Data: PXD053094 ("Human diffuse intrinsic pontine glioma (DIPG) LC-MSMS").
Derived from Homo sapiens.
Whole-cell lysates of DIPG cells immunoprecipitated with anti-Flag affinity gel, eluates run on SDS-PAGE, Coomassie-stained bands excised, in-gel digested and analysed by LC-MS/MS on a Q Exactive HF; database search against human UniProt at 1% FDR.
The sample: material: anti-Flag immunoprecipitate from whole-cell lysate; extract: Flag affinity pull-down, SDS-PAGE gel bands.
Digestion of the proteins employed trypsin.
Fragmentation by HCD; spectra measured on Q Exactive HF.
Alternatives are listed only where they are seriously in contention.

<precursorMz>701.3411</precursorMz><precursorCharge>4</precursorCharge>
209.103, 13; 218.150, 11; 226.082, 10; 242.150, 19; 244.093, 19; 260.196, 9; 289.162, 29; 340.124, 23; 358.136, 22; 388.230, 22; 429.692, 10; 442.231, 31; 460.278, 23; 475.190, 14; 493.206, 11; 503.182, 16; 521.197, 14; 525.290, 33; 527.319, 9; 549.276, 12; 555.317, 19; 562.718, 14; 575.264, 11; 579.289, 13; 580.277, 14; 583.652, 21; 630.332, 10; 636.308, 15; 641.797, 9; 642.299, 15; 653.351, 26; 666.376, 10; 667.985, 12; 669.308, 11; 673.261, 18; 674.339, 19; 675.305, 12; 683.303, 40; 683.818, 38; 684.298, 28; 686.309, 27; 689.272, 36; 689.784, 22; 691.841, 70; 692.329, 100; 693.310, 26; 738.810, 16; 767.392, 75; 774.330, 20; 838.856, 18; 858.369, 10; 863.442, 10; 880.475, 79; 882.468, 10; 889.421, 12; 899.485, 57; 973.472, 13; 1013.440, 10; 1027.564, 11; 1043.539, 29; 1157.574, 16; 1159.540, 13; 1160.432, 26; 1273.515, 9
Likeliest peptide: HAATHGPADC(pam)SEEVAEVKPKPETEAK
Estimated confidence: high, 90%
Mods: propionamide on C10
Chemical formula: C118H188N34O43S
Calculated monoisotopic mass: 2801.3290 Da
Precursor error: +2.2 ppm
Bond coverage: 11 of 25
From protein: Zinc finger protein 668 (ZNF668, Q96K58)
Residues: 40-65
Order not shown by the fragments: H1-A2, A3-G6, P7-D9, C10-E13, P19-K20, P21-E24, A25-K26
Fragment assignments:
218.150: y2
674.339: y6
899.485: y8
1027.564: y9
209.103: b2
575.264: b6
858.369: b9
429.692: b9++
689.272: b13++
738.810: b14++
774.330: b15++
838.856: b16++
882.468: y8-NH3
555.317: y10-NH3++